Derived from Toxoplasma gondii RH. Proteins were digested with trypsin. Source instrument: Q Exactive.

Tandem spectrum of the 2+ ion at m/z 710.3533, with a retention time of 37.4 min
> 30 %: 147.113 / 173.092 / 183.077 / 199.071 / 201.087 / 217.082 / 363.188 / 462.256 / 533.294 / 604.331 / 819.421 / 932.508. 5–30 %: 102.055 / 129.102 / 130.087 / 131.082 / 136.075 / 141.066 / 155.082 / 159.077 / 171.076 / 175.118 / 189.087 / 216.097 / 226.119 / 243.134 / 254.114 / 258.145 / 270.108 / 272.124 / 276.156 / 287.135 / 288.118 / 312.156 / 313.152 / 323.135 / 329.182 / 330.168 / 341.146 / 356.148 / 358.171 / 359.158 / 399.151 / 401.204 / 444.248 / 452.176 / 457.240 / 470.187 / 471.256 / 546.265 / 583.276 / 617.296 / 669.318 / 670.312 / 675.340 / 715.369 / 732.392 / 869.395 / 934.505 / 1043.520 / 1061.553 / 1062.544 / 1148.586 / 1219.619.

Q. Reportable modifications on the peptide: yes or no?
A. None.

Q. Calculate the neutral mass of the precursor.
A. Multiplying (m/z − 1.00728) by 2 gives a neutral mass of 1418.692 Da.

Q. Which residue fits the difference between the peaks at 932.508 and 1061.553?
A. Measured gap 129.045 versus residue mass 129.043: a match to glutamate (E).

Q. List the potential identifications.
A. EAASELSQAAVSEK, probability 99%

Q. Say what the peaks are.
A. 147.11 = y1 | 276.16 = y2 | 363.19 = y3 | 462.26 = y4 | 533.29 = y5 | 604.33 = y6 | 732.39 = y7 | 819.42 = y8 | 932.51 = y9 | 1061.55 = y10 | 1148.59 = y11 | 1219.62 = y12 | 201.09 = b2 | 272.12 = b3 | 359.16 = b4 | 129.10 = y1-H2O | 130.09 = y1-NH3 | 258.15 = y2-H2O | 444.25 = y4-H2O | 715.37 = y7-NH3 | 183.08 = b2-H2O | 254.11 = b3-H2O | 341.15 = b4-H2O | 470.19 = b5-H2O | 583.28 = b6-H2O | 670.31 = b7-H2O | 869.40 = b9-H2O | 102.06 = a1 | 173.09 = a2 | 131.08 = internal AS-CO | 141.07 = internal AS-H2O | 159.08 = internal AS | 189.09 = internal SE-CO | 199.07 = internal SE-H2O | 216.10 = internal SQ | 217.08 = internal SE | 243.13 = internal EL | 270.11 = internal ASE-H2O | 287.14 = internal SQA | 288.12 = internal ASE | 312.16 = internal SEL-H2O | 329.18 = internal LSQ | 330.17 = internal SEL | 358.17 = internal SQAA | 401.20 = internal ASEL